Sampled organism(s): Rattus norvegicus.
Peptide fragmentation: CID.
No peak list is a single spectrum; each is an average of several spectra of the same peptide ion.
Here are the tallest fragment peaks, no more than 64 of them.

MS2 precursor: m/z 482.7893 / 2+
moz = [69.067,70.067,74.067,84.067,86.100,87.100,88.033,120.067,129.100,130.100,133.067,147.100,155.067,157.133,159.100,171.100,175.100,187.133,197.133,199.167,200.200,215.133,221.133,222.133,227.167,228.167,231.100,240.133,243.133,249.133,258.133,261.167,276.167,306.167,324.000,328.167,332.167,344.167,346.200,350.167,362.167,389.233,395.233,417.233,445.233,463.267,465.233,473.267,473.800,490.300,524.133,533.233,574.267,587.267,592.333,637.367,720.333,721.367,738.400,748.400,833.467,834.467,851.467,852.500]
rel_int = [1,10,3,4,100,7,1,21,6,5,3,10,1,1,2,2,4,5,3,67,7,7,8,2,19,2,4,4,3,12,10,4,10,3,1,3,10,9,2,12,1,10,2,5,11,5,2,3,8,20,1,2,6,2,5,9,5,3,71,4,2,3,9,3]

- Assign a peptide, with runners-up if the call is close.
  IITFTLEK - almost certain

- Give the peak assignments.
  129.10 y1-H2O; 227.17 b2; 228.17 b2 iso1; 258.13 y2-H2O; 350.17 internal-TFT; 389.23 y3; 417.23 y7-H2O++; 473.27 y4-NH3; 473.80 p-H2O++; 490.30 y4; 637.37 y5; 721.37 y6-NH3; 738.40 y6; 833.47 y7-H2O; 834.47 y7-NH3; 851.47 y7

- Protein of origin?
  Peroxisomal bifunctional enzyme (Ehhadh, P07896), residues 338 to 345.

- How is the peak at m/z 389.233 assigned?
  The peak at m/z 389.233 is the ion y3, which here means the last 3 residues (LEK), charge 1+.